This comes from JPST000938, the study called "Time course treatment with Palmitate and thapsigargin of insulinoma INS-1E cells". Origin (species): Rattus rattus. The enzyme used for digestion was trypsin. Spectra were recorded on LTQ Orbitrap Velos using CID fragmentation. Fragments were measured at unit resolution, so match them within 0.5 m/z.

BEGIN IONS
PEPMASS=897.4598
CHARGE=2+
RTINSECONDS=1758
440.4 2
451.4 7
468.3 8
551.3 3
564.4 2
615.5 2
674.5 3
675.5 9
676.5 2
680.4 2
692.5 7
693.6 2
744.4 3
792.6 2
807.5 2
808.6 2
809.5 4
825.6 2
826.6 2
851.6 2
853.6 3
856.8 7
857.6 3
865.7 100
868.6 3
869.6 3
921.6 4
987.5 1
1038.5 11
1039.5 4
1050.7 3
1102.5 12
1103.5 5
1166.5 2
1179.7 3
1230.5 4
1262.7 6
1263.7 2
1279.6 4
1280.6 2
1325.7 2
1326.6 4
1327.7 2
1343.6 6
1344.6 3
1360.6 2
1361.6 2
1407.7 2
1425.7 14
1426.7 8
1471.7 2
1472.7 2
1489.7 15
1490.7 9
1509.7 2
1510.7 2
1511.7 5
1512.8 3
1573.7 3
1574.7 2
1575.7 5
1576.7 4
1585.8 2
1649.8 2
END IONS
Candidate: (+304.21)-YM(+15.99)EENDQLK(+304.21)
Conf.: very strong, 99%
Mods: an iTRAQ 8-plex tag on the N-terminus, oxidation on M2 and an iTRAQ 8-plex tag on K9 | Theoretical neutral mass: 1792.9127 Da | Mass error: -4.2 ppm | Intensity explained: 26% | Bond coverage: 8 of 8 | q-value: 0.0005 | Neutral mass: 1792.905 Da
Annotated peaks:
- 440.4: a1
- 451.4: y1
- 468.3: b1
- 564.4: y2
- 674.5: y3-H2O
- 675.5: y3-NH3
- 676.5: y3-NH3 isotope
- 692.5: y3
- 693.6: y3 isotope
- 744.4: b3
- 807.5: y4
- 921.6: y5
- 987.5: b5
- 1050.7: y6
- 1102.5: b6
- 1103.5: b6 isotope
- 1179.7: y7
- 1230.5: b7
- 1325.7: b8-H2O
- 1343.6: b8
- 1344.6: b8 isotope